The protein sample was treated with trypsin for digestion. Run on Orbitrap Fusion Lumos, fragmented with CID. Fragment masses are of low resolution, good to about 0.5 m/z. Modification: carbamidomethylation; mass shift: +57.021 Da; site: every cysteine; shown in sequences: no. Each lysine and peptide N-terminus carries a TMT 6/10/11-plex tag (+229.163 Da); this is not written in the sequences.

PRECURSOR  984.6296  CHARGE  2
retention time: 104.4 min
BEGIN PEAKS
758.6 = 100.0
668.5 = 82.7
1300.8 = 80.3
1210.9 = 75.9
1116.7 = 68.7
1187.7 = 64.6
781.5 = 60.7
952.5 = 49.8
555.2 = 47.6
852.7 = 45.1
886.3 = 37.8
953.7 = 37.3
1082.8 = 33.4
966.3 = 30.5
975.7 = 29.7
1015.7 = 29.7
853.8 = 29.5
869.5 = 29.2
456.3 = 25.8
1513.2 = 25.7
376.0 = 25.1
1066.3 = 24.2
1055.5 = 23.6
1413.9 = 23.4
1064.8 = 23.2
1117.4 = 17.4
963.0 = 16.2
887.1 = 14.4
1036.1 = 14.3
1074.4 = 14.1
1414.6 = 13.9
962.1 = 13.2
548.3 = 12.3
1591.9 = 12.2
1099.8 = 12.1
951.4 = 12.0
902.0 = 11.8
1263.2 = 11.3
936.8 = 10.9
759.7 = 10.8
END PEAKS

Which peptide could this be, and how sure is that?
LLVILATEQPLTAK
Estimated probability: 99%

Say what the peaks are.
456.3 b2, 548.3 y3, 668.5 b4, 758.6 y5, 759.7 y5 iso1, 781.5 b5, 852.7 b6, 853.8 b6 iso1, 869.5 y6-NH3, 975.7 parent-H2O++, 1015.7 y7, 1064.8 b8-H2O, 1082.8 b8, 1116.7 y8, 1187.7 y9, 1210.9 b9, 1300.8 y10, 1413.9 y11